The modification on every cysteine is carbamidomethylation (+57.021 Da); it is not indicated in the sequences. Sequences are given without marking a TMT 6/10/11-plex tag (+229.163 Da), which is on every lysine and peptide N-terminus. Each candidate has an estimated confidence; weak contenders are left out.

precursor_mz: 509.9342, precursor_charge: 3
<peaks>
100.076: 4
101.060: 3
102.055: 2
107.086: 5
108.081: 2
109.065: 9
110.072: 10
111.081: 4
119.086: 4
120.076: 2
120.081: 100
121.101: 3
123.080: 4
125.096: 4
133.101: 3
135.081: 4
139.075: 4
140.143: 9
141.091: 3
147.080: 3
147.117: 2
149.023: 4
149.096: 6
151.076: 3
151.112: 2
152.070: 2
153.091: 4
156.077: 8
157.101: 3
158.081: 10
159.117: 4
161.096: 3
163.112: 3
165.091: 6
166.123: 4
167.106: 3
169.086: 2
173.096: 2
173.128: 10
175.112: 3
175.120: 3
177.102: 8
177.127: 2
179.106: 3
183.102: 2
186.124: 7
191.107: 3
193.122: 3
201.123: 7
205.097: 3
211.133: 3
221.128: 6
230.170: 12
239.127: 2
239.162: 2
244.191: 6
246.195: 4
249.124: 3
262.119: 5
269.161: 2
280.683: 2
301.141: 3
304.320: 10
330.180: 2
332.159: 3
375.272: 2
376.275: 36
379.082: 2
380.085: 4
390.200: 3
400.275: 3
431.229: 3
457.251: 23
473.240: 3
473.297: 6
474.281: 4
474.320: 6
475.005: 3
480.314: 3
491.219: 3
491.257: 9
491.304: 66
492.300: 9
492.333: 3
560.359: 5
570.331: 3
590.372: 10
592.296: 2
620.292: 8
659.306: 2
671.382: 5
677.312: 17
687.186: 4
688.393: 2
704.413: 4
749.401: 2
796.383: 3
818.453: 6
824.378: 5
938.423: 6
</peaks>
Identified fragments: 376.275 [y1 +K], 491.304 [y2 +D], 590.372 [y3 +V], 704.413 [y4 +N], 390.200 [b1 +C], 620.292 [b3 +TE], 677.312 [b4 +G], 824.378 [b5 +F], 938.423 [b6 +N], 473.297 [y2-18], 474.281 [y2-17], 473.240 [b2-18], 659.306 [b4-18], 592.296 [a3], 796.383 [a5], 177.102 [internal GF-28], 205.097 [internal GF], 262.119 [internal FN], 102.055 [imm(E)], 120.081 [imm(F)], 230.170 [tag ion]
Potential peptides:
* CTEGFNVDK - 0.99
PTMs: only the fixed ones; Monoisotopic mass: 1526.7805 Da; Mass error: +0.2 ppm; Explained intensity: 47%; Bond coverage: 7 of 8; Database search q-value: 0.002; Protein: Vitronectin (VTN, P04004); Protein positions: 28-36; Organism: Homo sapiens; Neutral mass: 1526.781 Da

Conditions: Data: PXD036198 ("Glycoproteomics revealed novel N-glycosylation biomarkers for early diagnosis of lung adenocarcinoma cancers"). Source species: Homo sapiens. The study asked whether plasma protein N-glycosylation sites can serve as biomarkers for early diagnosis of lung adenocarcinoma. Plasma from stage I lung adenocarcinoma patients and healthy controls was TMT-labelled, enriched for N-glycopeptides and analysed by LC-MS/MS. Only a few fraction runs of one multiplexed set are deposited here. Sample conditions: material: blood plasma; extract: HILIC-enriched N-glycopeptides, deglycosylated with PNGase F; mixed groups: stage I lung adenocarcinoma and healthy controls. Cleaved with trypsin. Instrument: Q Exactive HF; fragmentation: HCD.